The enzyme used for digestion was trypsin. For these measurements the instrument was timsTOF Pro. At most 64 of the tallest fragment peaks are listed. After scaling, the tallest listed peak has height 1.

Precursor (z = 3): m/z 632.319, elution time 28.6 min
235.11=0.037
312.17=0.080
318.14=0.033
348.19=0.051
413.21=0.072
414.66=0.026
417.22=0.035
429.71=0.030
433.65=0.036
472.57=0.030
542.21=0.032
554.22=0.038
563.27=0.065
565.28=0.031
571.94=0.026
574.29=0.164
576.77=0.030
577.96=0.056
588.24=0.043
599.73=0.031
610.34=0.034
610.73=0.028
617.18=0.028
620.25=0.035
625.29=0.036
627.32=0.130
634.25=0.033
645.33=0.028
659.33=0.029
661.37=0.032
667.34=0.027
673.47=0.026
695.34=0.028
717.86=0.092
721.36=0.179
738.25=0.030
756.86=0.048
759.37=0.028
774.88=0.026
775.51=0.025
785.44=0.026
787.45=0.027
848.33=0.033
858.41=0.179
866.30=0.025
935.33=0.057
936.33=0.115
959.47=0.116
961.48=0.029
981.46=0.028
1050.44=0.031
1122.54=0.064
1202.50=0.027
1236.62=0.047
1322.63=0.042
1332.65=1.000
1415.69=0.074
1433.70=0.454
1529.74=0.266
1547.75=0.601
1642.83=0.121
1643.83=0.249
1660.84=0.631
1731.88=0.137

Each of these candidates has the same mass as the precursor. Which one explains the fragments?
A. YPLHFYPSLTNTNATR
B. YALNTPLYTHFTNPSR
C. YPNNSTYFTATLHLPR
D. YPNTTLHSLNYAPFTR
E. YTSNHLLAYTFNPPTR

It's B: YALNTPLYTHFTNPSR.

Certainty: secure
Labelled peaks: 235.11 [b2] | 348.19 [b3] | 429.71 [y7^2+] | 563.27 [b5] | 574.29 [y5] | 577.96 [y15^3+] | 721.36 [y6] | 858.41 [y7] | 959.47 [y8] | 1122.54 [y9] | 1332.65 [y11] | 1415.69 [y12-18] | 1433.70 [y12] | 1529.74 [y13-18] | 1547.75 [y13] | 1642.83 [y14-18] | 1643.83 [y14-17] | 1660.84 [y14] | 1731.88 [y15]